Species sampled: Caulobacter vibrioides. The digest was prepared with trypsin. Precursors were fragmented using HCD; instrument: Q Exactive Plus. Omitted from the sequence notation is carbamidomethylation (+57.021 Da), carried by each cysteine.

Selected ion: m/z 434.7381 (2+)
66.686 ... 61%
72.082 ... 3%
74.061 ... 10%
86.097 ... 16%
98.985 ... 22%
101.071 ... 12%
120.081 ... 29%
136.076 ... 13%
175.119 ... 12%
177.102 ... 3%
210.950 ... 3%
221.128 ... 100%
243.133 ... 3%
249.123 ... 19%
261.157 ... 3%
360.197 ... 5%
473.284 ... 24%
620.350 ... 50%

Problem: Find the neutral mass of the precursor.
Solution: Taking the proton mass 1.00728 off the m/z and then multiplying by 2 gives 867.462 Da.

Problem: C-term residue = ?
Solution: R, arginine.

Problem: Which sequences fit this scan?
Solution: TFFLNAR, near certain, 99%

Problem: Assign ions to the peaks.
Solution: {"221.128": "a(2)", "620.350": "y(5)", "120.081": "imm. F", "473.284": "y(4)", "249.123": "b(2)", "86.097": "imm. L/I", "175.119": "y(1)", "74.061": "a(1)", "360.197": "y(3)", "261.157": "int. FL"}

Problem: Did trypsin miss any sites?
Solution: Missed cleavages: none.